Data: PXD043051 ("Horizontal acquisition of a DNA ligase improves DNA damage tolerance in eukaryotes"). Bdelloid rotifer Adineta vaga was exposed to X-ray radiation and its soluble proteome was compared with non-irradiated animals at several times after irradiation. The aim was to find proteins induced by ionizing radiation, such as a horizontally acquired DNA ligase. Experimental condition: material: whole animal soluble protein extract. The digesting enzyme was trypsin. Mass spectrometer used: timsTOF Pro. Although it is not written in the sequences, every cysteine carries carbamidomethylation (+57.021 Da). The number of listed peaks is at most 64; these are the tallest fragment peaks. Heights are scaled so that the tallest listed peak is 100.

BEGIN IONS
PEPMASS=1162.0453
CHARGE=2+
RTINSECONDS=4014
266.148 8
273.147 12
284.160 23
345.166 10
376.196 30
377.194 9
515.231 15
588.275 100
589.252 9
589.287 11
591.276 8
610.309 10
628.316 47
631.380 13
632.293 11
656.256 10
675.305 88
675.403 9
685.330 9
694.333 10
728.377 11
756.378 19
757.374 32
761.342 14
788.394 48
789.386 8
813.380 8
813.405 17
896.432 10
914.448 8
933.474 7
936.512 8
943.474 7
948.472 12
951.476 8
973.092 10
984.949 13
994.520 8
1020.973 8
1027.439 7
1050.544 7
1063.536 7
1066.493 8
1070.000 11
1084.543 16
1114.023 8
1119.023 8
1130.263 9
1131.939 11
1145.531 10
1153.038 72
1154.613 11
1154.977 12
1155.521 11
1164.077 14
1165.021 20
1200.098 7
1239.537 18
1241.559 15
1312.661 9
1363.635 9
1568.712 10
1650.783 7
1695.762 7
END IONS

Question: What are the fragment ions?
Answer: 266.148 -> b3-H2O | 284.160 -> b3 | 376.196 -> y4 | 515.231 -> b5 | 588.275 -> y6 | 610.309 -> b6-H2O | 628.316 -> b6 | 675.305 -> y7 | 685.330 -> b7 | 728.377 -> a8 | 756.378 -> b8 | 788.394 -> y8 | 813.380 -> b9 | 896.432 -> b10-H2O | 914.448 -> b10 | 984.949 -> y20^2 | 1070.000 -> y22^2 | 1084.543 -> b12 | 1153.038 -> p-H2O^2 | 1239.537 -> y12 | 1695.762 -> y18

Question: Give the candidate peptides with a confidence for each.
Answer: SPVACLGAGTGLGACYLSPDGSGR
Assignment confidence: confident
Could also be: nothing close

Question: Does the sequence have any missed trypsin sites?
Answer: Missed sites: 0.

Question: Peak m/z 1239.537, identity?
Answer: Ion y12 is the peak at m/z 1239.537: the last 12 residues (GACYLSPDGSGR), charge 1+.

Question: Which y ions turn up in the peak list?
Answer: y4, y6, y7, y8, y12, y18, y20 and y22.

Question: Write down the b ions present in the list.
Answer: b3, b5, b6, b7, b8, b9, b10 and b12.